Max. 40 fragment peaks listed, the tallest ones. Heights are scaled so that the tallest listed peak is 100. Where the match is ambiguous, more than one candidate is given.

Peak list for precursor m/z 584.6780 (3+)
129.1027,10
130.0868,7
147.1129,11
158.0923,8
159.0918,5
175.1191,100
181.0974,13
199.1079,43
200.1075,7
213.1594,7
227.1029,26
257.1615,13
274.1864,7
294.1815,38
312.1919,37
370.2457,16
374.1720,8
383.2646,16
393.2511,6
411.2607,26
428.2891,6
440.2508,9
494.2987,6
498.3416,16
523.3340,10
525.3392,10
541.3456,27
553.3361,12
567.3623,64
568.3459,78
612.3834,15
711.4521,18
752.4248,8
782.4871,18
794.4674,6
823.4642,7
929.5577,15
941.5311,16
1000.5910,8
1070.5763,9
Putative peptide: PGITALAQAFAVNPLLR (very strong)
Explained intensity: 32% | Bonds covered: 9 of 16 | Species: Homo sapiens | Residues the ladder does not order: P1-A5, A7-Q8, P14-L16
Marked peaks: 175.1191 (y1) | 498.3416 (y4) | 612.3834 (y5) | 711.4521 (y6) | 782.4871 (y7) | 929.5577 (y8) | 1000.5910 (y9) | 440.2508 (b5) | 553.3361 (b6) | 752.4248 (b8) | 823.4642 (b9) | 158.0923 (y1-17) | 525.3392 (a6)

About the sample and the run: The sample is from Homo sapiens. The fragmentation method was HCD.